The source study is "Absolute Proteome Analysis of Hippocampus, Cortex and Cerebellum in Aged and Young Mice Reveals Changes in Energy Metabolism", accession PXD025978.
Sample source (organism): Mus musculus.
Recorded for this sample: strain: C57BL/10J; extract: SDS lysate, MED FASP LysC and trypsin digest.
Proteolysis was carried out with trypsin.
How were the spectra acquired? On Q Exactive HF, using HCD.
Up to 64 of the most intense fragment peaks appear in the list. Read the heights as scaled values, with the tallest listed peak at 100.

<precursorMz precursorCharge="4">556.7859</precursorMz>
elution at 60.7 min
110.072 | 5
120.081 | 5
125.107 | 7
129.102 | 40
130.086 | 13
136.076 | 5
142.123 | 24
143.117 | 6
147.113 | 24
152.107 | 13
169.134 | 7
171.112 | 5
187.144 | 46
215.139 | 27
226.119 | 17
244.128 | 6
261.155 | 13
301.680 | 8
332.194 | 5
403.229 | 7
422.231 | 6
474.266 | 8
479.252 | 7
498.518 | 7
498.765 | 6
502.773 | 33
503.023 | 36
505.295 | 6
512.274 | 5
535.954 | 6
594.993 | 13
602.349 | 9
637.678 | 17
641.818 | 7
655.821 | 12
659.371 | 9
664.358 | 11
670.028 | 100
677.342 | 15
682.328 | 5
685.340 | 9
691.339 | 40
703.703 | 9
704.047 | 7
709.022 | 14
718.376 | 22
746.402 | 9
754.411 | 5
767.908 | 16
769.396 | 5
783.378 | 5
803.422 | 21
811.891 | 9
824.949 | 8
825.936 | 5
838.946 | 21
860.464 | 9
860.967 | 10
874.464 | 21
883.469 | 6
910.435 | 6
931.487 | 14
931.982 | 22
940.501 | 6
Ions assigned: 147.113 = y1, 505.295 = y5, 602.349 = y6, 301.680 = y6(2+), 659.371 = y7, 746.402 = y8, 422.231 = y9(2+), 685.340 = y19(3+), 709.022 = y20(3+), 171.112 = b2, 655.821 = b11(2+), 691.339 = b12(2+), 783.378 = b14(2+), 811.891 = b15(2+), 129.102 = y1-H2O, 130.086 = y1-NH3, 682.328 = b12-H2O(2+), 143.117 = a2, 120.081 = imm F, 136.076 = imm Y
Putative peptide: VAFRDCEGRYLAPSGPSGTLK
Confidence: 90%
Other contenders: none close
Modified residues: none
Share of listed intensity explained: 26%
Bonds covered: 9 of 20
Protein match: Fascin (Fscn1, Q61553)
Position in protein: 221-241
Taxon: Mus musculus
Observed mass: 2223.114 Da
Order taken from the database: F3-L11, S17-L20